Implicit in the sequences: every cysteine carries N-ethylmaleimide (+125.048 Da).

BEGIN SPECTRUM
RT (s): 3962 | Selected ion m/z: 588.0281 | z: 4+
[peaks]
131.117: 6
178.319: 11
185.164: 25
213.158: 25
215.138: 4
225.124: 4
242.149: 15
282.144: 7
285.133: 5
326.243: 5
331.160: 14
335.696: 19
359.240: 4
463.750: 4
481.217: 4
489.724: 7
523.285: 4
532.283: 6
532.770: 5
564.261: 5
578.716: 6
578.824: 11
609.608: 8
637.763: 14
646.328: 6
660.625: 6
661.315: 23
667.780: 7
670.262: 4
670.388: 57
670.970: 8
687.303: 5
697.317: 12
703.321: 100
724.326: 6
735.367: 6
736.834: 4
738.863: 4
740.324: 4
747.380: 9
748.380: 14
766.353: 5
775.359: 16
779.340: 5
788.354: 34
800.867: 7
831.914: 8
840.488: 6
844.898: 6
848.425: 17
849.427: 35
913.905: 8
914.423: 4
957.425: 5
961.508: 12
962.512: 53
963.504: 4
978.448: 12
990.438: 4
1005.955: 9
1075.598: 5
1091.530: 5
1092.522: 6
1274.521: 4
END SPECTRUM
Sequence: IQPPSPEQVVPYSDLPESSNK and a calcium ion in place of two protons (+37.947 Da), position not fixed by the fragments
Estimated confidence: high, 90%
Neutral mass: 2348.083 Da
Fragment assignments: 564.261 y(5) | 661.315 y(6) | 331.160 y(6)++ | 1274.521 y(11) | 637.763 y(11)++ | 687.303 y(12)++ | 736.834 y(13)++ | 800.867 y(14)++ | 913.905 y(16)++ | 957.425 y(17)++ | 1005.955 y(18)++ | 242.149 b(2) | 523.285 b(5) | 1075.598 b(10) | 225.124 b(2)-NH3

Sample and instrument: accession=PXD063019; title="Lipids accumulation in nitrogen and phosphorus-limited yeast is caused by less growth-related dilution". Species listed for the study: Yarrowia lipolytica and Rhodotorula toruloides. enzyme=trypsin. Fragmentation = HCD.